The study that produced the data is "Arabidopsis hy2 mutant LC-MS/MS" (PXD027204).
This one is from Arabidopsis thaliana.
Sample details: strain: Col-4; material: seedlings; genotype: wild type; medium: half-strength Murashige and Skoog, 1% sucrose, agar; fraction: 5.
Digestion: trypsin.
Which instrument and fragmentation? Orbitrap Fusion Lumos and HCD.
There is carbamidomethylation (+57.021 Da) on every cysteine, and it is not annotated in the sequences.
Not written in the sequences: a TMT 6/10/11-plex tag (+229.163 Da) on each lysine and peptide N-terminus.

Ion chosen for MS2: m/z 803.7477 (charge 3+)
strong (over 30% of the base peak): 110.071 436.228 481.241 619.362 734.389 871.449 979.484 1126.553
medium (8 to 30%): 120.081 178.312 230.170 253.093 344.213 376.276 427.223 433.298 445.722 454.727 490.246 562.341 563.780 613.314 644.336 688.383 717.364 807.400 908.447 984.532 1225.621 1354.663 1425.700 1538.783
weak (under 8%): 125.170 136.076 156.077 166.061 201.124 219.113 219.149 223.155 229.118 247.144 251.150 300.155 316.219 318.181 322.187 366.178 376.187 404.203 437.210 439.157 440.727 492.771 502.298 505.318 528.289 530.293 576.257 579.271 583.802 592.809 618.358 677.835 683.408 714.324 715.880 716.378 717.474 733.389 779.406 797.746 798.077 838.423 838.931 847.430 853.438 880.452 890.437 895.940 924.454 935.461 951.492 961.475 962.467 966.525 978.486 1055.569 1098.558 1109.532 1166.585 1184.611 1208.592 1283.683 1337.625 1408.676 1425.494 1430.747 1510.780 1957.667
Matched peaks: y1 +K at 376.276; y2 +G at 433.298; y3 +E at 562.341; y4 +G at 619.362; y5 +N[Deamidated] at 734.389; y6 +H at 871.449; y6^2+ at 436.228; y7 +I at 984.532; y7^2+ at 492.771; y8 +A at 1055.569; y8^2+ at 528.289; y9 +E at 1184.611; y9^2+ at 592.809; y10 +V at 1283.683; y11 +F at 1430.747; y11^2+ at 715.880; b1 +N at 344.213; b2 +W at 530.293; b3 +N at 644.336; b4 +Y at 807.400; b5 +T at 908.447; b6 +A at 979.484; b7 +F at 1126.553; b8 +V at 1225.621; b9 +E at 1354.663; b10 +A at 1425.700; b11 +I at 1538.783; b12^2+ +H at 838.423; b13^2+ +N[Deamidated] at 895.940; b14^2+ +G at 924.454; y5-18 at 716.378; y5-17 at 717.364; y6-18 at 853.438; y6-18^2+ at 427.223; y7-18 at 966.525; y9-18^2+ at 583.802; b5-18 at 890.437; b6-18 at 961.475; b7-17 at 1109.532; b8-17 at 1208.592; b10-17 at 1408.676; a1 at 316.219; a2 at 502.298; a4 at 779.406; a5 at 880.452; a6 at 951.492; a7 at 1098.558; parent-18^3+ at 797.746; parent-17^3+ at 798.077; internal VE-28 at 201.124; internal AF at 219.113; internal FV-28 at 219.149; internal IH-28 at 223.155; internal VE at 229.118; internal FV at 247.144; internal IH at 251.150; internal HN[Deamidated] at 253.093; internal VEA at 300.155; internal AFV at 318.181; internal AIH at 322.187; internal IHN[Deamidated] at 366.178; internal FVE at 376.187; internal HN[Deamidated]GE at 439.157; H immonium at 110.071; F immonium at 120.081; Y immonium at 136.076; intact tag at 230.170; b12^2+ 13C at 838.931
Call: NWNYTAFVEAIHN[Deamidated]GEGK
Confidence: high, 99%
Other candidates: none
PTMs: deamidation on N13; Monoisotopic mass: 2408.2167 Da; Mass error: +1.9 ppm; Matched intensity: 82%; Neutral mass: 2408.221 Da; Residues whose order the peaks leave open: none